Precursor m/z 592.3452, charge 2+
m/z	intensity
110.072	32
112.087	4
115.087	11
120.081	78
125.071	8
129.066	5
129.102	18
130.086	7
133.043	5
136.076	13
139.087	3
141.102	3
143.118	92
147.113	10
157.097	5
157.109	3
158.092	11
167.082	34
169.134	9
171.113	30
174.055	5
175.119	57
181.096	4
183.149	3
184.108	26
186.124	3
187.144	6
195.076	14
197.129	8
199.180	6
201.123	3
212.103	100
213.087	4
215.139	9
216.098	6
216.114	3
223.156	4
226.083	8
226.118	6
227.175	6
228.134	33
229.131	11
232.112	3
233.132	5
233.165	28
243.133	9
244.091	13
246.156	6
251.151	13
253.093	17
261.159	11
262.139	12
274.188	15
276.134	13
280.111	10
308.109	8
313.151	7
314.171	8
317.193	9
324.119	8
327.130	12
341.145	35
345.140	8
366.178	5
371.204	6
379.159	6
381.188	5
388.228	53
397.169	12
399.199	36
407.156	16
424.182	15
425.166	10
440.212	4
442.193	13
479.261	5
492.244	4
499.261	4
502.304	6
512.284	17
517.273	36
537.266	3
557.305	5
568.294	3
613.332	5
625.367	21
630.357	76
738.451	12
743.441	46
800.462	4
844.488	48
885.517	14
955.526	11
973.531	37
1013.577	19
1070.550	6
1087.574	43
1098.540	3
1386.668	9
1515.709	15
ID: AVGAFILLHDK (secure)
Molecular formula: C56H90N14O14 | Theoretical neutral mass: 1182.6761 Da | Precursor mass error: -0.2 ppm | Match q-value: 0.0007 | Protein match: Importin-5 (LOC118262844, A0A2H1V8C6) | Taxon: Spodoptera frugiperda
Matched peaks: 110.072 Imm-H, 120.081 Imm-F, 129.102 y1-18, 130.086 y1-17, 143.118 a2, 147.113 y1, 171.113 b2, 228.134 b3, 262.139 y2, 276.134 GAF internal, 366.178 LHD internal, 381.188 y3-18, 399.199 y3, 479.261 LLHD internal, 512.284 y4, 625.367 y5, 738.451 y6, 885.517 y7, 1013.577 y9

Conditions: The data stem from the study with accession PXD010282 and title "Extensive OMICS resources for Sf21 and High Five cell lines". Organisms in this study: Spodoptera frugiperda and Trichoplusia ni. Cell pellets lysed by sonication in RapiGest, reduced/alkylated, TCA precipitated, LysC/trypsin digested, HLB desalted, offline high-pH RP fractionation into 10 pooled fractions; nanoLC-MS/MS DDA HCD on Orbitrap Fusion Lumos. Sample details: strain: Sf21; material: cells; extract: tryptic peptides, high pH reversed-phase prefractionated; method: MaxQuant Andromeda peak list, HCD FTMS. Digestion enzyme: trypsin. Fragment peaks have been charge-reduced to 1+ wherever their charge could be determined.